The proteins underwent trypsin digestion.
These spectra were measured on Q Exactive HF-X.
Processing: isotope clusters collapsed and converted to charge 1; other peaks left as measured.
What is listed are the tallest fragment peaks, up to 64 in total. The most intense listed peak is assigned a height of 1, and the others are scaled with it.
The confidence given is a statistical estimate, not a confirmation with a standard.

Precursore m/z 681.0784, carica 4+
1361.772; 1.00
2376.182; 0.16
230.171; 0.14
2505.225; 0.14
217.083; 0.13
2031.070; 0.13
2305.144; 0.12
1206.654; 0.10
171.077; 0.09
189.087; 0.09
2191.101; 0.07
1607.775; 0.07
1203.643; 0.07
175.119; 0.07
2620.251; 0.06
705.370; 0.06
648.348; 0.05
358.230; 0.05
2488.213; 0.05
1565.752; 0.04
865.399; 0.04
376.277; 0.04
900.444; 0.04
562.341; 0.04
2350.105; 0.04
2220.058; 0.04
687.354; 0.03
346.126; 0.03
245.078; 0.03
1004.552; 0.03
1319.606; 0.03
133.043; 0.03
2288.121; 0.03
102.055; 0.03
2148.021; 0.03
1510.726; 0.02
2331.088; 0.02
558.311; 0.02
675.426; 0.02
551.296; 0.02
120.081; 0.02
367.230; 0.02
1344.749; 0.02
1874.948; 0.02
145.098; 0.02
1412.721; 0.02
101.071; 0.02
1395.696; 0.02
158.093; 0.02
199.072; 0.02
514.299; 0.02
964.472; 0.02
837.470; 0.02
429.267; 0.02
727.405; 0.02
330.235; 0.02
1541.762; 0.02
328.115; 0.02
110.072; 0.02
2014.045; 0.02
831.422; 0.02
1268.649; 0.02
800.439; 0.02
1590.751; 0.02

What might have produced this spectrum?
TDEANC(+57.02)PTK(+229.16)RPEEVC(+57.02)GPTQFR, 0.99

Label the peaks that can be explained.
2376.182 [y18] | 230.171 [tag ion] | 2505.225 [y19] | 217.083 [b2] | 2031.070 [y15] | 2305.144 [y17] | 189.087 [a2] | 2191.101 [y16] | 175.119 [y1] | 2620.251 [y20] | 705.370 [y6] | 648.348 [y5] | 2488.213 [y19-NH3] | 865.399 [y7] | 687.354 [y6-H2O] | 346.126 [b3] | 1319.606 [y11] | 133.043 [imm. C(cam)] | 2288.121 [y17-NH3] | 102.055 [imm. E] | 551.296 [y4] | 120.081 [imm. F] | 101.071 [imm. Q] | 158.093 [y1-NH3] | 199.072 [b2-H2O] | 964.472 [y8] | 328.115 [b3-H2O] | 2014.045 [y15-NH3]

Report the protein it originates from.
Basement membrane-specific heparan sulfate proteoglycan core protein (HSPG2, P98160), residues 354 to 374.

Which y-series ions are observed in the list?
y1, y4, y5, y6, y7, y8, y11, y15, y16, y17, y18, y19 and y20.

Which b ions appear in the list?
b2 and b3.

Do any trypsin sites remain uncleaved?
Cleavage was missed after K9, for a total of 1.